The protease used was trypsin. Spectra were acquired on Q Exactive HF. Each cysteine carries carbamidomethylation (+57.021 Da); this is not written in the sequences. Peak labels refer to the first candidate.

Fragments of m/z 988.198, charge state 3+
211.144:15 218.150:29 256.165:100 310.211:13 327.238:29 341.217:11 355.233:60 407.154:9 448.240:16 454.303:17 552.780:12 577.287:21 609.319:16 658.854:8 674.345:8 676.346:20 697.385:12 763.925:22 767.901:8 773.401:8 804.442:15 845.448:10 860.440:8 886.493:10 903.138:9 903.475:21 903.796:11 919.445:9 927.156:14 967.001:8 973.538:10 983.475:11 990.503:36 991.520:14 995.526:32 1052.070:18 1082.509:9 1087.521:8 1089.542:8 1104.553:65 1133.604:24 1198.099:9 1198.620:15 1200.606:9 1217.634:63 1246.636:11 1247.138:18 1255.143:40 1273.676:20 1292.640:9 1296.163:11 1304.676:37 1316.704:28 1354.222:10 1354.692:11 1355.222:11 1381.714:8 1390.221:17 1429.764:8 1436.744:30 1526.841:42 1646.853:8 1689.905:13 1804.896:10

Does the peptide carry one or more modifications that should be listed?
The answer is no.

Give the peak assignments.
211.14 internal PL; 218.15 y2; 256.17 b3; 310.21 internal PLV; 327.24 a4; 355.23 b4; 407.15 internal NEY; 448.24 y4; 454.30 b5; 552.78 y10^2; 577.29 y5; 609.32 y11^2; 658.85 y12^2; 676.35 y6; 697.39 b7; 763.93 y14^2; 804.44 y7; 845.45 y15^2; 860.44 b8; 903.14 y24^3; 903.48 y24^3 13C; 967.00 y17^2; 973.54 b9; 990.50 y9; 995.53 y18^2; 1052.07 y19^2; 1087.52 y10-NH3; 1104.55 y10; 1133.60 y20^2; 1200.61 y11-NH3; 1217.63 y11; 1246.64 y22-NH3^2; 1247.14 y22-NH3^2 13C; 1255.14 y22^2; 1273.68 b12; 1296.16 y23-NH3^2; 1304.68 y23^2; 1316.70 y12; 1354.22 y24^2; 1436.74 b13; 1526.84 y14; 1646.85 b15; 1689.91 y15

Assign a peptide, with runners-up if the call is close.
1) ALAVVNEYLGKDYPLVINGEKVETEAK [0.99]